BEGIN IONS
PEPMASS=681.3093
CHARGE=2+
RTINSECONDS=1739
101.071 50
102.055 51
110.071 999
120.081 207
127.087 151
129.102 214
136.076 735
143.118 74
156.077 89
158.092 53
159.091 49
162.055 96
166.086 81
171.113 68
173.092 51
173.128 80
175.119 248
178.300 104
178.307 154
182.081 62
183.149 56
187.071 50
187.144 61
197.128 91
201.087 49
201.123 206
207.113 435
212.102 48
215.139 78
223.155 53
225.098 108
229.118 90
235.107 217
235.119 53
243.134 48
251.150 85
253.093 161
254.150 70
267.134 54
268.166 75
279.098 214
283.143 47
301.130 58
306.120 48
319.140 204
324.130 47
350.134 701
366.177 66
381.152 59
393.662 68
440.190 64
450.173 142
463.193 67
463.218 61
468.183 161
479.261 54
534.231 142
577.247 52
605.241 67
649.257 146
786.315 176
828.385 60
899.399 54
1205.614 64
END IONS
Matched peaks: 110.071 [H immonium]; 136.076 [Y immonium]; 182.081 [y1]; 187.071 [int. DA]; 201.123 [int. DL-CO]; 207.113 [a2]; 223.155 [int. LH-CO]; 225.098 [int. SH]; 229.118 [int. DL]; 235.107 [b2]; 251.150 [int. LH]; 253.093 [int. HD]; 279.098 [int. YD]; 301.130 [y2-H2O]; 319.140 [y2]; 324.130 [int. HDA]; 350.134 [b3]; 366.177 [int. LHD]; 381.152 [int. HDAG]; 393.662 [y7 2+]; 463.193 [y4]; 463.218 [b4]; 479.261 [int. DLLH]; 534.231 [y5]; 649.257 [y6]; 786.315 [y7]; 828.385 [b7]; 899.399 [y8]
What it could be: {"AYDLLHDAGSHY": "firm"}
Molecular formula: C61H84N16O20 | Matched intensity: 63% | Cleavages seen: 9 of 11 | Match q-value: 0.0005 | From protein: Phosphonoacetaldehyde hydrolase (O3P69_016622, A0AAW0SXM9) | Residues: 255-266 | Residues the ladder does not order: A1-Y2, G9-S10

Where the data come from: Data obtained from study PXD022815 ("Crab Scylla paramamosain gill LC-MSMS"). Species: Scylla paramamosain. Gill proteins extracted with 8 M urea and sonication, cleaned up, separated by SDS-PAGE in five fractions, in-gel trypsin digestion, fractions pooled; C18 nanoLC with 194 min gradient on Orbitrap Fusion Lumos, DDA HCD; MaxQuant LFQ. The protease here was trypsin. Fragmentation: HCD; instrument: Orbitrap Fusion Lumos.